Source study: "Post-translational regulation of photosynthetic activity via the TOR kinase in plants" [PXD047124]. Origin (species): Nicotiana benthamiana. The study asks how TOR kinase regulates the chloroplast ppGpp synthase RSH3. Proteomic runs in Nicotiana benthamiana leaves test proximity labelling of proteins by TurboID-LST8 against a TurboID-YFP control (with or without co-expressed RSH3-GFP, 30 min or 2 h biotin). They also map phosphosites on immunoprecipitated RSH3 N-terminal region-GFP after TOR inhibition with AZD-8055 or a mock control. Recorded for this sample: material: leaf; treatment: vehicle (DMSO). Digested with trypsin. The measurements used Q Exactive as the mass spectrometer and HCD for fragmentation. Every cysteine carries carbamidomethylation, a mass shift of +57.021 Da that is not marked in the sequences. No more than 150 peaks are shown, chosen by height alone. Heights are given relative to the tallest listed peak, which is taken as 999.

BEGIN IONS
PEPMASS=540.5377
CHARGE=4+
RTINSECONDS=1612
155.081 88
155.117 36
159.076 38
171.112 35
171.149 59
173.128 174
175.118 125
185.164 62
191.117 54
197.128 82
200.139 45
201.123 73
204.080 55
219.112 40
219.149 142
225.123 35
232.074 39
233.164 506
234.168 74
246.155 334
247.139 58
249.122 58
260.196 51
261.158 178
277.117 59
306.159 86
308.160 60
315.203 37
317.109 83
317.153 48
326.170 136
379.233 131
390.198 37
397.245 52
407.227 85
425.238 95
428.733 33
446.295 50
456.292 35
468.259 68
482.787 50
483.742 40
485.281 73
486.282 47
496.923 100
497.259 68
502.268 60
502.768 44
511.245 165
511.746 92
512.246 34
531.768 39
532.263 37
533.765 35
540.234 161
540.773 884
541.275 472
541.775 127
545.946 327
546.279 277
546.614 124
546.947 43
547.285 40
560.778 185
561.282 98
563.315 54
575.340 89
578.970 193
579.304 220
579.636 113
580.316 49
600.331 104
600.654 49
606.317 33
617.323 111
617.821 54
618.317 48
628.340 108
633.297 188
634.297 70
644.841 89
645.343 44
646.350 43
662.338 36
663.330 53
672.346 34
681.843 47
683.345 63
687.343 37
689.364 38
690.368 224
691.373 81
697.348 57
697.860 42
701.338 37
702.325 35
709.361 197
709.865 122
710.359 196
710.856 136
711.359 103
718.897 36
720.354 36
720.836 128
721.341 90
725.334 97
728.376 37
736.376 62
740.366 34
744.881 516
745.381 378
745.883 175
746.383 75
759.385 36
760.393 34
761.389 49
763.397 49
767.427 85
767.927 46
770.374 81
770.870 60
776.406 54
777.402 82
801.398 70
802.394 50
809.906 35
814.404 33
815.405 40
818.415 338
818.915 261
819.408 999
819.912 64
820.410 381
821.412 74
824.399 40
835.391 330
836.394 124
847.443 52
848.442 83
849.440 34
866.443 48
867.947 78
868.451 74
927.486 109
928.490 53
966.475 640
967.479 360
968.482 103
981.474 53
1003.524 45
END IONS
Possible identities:
#1 (-17.03)-QLTVVFAEENRKKPTEMR	0.99
Chemical formula: C94H155N27O29S | Theoretical neutral mass: 2158.1205 Da | Mass error: +0.6 ppm | Precursor neutral mass: 2158.122 Da | Order not fixed by the main ion series: Q1-L2, N10-K12, P14-E16
Assignments:
| m/z | ion |
|---|---|
| 175.12 | y1+ |
| 197.13 | a2+ |
| 225.12 | b2+ |
| 306.16 | y2+ |
| 308.16 | b3-H2O+ |
| 317.15 | y5++ |
| 326.17 | b3+ |
| 397.25 | a4+ |
| 407.23 | b4-H2O+ |
| 425.24 | b4+ |
| 496.92 | y12+++ |
| 497.26 | y12+++ isotope |
| 545.95 | y13+++ |
| 546.28 | y13+++ isotope |
| 546.61 | y13+++ 2nd isotope |
| 546.95 | y13+++ 3rd isotope |
| 578.97 | y14+++ |
| 579.30 | y14+++ isotope |
| 579.64 | y14+++ 2nd isotope |
| 580.32 | y9++ |
| 633.30 | y5+ |
| 634.30 | y5+ isotope |
| 644.84 | y10++ |
| 645.34 | y10++ isotope |
| 662.34 | b17+++ |
| 709.36 | y11++ |
| 709.87 | y11++ isotope |
| 744.88 | y12++ |
| 745.38 | y12++ isotope |
| 745.88 | y12++ 2nd isotope |
| 746.38 | y12++ 3rd isotope |
| 761.39 | y6+ |
| 809.91 | y13-NH3++ |
| 818.42 | y13++ |
| 818.92 | y13++ isotope |
| 867.95 | y14++ |
| 868.45 | y14++ isotope |
| 927.49 | b16++ |